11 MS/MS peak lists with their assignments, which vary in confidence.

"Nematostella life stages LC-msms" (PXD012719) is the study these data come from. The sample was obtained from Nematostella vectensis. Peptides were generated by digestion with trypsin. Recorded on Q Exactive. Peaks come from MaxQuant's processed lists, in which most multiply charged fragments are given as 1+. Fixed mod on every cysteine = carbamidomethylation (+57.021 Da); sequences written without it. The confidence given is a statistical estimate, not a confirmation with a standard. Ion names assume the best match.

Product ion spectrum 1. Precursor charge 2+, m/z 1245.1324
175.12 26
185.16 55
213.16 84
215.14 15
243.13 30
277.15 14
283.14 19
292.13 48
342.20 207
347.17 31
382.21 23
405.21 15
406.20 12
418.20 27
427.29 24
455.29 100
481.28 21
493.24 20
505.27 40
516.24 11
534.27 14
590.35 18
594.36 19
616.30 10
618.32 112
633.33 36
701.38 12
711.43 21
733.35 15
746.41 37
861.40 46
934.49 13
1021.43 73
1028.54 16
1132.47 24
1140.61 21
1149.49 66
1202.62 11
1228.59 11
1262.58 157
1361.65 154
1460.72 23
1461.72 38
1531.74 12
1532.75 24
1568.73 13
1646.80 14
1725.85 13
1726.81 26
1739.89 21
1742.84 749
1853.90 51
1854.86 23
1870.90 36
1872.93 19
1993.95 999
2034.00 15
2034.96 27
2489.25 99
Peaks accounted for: nothing assigned
Top hit: none found

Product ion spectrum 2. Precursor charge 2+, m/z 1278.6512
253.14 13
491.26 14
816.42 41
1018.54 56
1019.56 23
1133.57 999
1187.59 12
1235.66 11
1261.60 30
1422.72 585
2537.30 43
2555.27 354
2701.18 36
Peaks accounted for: nothing assigned
Top hit: unassigned

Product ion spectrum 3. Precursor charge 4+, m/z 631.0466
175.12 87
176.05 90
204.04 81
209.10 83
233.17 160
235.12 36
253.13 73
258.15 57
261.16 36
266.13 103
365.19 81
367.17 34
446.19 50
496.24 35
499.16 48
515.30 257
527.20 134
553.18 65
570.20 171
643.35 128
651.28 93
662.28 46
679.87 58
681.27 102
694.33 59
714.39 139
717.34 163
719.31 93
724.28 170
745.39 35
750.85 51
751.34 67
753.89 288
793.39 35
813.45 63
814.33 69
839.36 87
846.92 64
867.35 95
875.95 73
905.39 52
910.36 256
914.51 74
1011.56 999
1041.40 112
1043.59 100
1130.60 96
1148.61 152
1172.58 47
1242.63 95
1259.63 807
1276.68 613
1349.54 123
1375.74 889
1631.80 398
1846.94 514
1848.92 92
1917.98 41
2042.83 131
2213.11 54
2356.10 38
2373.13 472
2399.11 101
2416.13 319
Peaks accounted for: nothing assigned
Top hit: not identified

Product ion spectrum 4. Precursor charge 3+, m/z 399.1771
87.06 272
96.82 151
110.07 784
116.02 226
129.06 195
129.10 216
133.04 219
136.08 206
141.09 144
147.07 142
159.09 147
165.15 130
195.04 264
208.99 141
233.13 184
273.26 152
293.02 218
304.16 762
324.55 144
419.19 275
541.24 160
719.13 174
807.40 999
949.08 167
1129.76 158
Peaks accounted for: 304.16 = y2 +ER | 419.19 = y3 +D | 807.40 = y6 +PYK | 541.24 = y9++ +GGC | 87.06 = a1 | 133.04 = imm C(cam) | 136.08 = imm Y
Top hit: NGGCPYKDER (confidence 85%)
Mods: only the fixed ones; Molecular formula: C48H74N16O18S; Bonds covered: 4 of 9; Source protein: Uncharacterized protein (NEMVEDRAFT_v1g239906, A7RQ40); Protein positions: 82-91; Residues whose order the peaks leave open: G2-C4, P5-K7, E9-R10

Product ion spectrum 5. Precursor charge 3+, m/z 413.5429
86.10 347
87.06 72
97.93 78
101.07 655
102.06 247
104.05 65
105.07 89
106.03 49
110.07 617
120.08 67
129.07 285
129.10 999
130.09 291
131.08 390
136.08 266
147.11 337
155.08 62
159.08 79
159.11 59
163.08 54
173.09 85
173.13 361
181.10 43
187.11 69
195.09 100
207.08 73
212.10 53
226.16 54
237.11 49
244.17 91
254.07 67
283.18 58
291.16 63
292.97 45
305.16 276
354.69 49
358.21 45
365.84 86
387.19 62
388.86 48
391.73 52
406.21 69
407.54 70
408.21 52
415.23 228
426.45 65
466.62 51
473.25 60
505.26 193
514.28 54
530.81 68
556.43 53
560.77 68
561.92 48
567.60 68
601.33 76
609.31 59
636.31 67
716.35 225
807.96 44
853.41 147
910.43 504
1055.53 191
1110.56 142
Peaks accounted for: nothing assigned
Top hit: no confident match

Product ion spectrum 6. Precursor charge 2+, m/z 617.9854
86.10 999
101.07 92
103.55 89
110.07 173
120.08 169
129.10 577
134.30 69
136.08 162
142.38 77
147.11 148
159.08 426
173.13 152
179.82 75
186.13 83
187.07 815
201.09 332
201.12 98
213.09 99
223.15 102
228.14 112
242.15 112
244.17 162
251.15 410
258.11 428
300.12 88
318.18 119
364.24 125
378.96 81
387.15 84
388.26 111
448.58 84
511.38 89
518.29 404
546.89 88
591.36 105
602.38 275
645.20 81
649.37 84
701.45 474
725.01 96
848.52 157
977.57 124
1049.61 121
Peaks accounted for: nothing assigned
Top hit: none found

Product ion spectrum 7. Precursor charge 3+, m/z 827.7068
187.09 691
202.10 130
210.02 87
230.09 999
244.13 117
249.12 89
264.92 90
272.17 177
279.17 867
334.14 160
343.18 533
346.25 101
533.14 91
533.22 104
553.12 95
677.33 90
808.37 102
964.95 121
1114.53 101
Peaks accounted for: nothing assigned
Top hit: not identified

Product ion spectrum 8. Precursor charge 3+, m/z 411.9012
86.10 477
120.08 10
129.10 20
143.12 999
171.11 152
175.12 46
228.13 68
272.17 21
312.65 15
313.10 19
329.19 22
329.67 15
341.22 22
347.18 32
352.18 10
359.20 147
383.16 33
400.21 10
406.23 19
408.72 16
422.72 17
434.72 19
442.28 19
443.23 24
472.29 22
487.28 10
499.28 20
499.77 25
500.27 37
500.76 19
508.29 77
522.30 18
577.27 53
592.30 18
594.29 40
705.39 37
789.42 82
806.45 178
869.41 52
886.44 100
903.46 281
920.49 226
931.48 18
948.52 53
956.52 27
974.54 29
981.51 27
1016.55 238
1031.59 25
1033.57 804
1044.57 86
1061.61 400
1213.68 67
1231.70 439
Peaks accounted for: nothing assigned
Top hit: no peptide assigned

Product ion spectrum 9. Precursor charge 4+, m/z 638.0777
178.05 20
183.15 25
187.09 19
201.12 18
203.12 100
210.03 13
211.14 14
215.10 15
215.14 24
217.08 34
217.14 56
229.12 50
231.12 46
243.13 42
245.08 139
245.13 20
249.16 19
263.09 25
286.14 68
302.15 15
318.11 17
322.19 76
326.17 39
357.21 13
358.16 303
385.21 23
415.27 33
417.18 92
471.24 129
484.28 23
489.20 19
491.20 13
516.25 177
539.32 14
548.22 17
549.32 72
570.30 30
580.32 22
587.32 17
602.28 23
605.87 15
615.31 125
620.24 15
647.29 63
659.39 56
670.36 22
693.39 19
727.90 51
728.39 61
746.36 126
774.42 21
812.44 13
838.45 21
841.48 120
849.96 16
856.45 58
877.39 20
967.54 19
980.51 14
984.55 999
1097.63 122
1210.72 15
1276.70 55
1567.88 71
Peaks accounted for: nothing assigned
Top hit: none found

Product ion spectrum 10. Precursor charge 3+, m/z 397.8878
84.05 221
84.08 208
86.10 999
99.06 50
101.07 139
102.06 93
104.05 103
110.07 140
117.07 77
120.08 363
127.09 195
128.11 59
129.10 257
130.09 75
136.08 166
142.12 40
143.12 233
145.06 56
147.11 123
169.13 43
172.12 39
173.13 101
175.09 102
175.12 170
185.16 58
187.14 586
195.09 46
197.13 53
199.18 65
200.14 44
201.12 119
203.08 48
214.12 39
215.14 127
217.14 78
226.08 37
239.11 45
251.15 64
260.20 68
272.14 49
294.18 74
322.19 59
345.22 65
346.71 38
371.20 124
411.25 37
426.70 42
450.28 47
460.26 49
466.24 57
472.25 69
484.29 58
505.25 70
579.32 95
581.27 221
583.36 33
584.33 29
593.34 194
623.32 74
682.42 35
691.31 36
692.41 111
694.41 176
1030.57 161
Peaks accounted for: 175.12 = y1 +R | 450.28 = y3 +FK | 579.32 = y4 +E | 692.41 = y5 +L | 346.71 = y5++ | 145.06 = b2 +GS | 1030.57 = y8-NH3 | 117.07 = a2 | 84.05 = imm E-H2O | 84.08 = imm K-NH3 | 86.10 = imm L/I | 101.07 = imm Q | 102.06 = imm E | 120.08 = imm F
Top hit: GSQNLLEFKR (confidence 70%)

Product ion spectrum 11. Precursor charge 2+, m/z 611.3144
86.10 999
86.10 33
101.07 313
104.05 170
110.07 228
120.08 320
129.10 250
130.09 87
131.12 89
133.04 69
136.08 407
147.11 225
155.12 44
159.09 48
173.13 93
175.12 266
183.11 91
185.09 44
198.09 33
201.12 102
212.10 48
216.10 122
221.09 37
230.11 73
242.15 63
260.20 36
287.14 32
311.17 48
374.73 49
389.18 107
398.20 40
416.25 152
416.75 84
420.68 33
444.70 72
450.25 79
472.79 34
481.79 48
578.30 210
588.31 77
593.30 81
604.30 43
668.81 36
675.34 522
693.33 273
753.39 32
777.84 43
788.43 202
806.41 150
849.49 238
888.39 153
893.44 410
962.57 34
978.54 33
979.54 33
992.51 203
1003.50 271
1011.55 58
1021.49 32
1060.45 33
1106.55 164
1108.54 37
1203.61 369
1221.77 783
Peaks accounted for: 175.12 = y1 +R | 588.31 = y5 | 675.34 = y6 +S | 788.43 = y7 +L | 992.51 = y9 +GF | 230.11 = b2 +QT | 287.14 = b3 +G | 212.10 = b2-H2O | 101.07 = a1 | 86.10 = imm L/I | 120.08 = imm F
Top hit: QTGFLSGEQVR (confidence 85%)
Mods: none; Molecular formula: C52H84N16O18; Bonds covered: 6 of 10; Source protein: Uncharacterized protein (NEMVEDRAFT_v1g239437, A7RMS3); Protein positions: 270-280; Residues whose order the peaks leave open: Q1-T2, G7-V10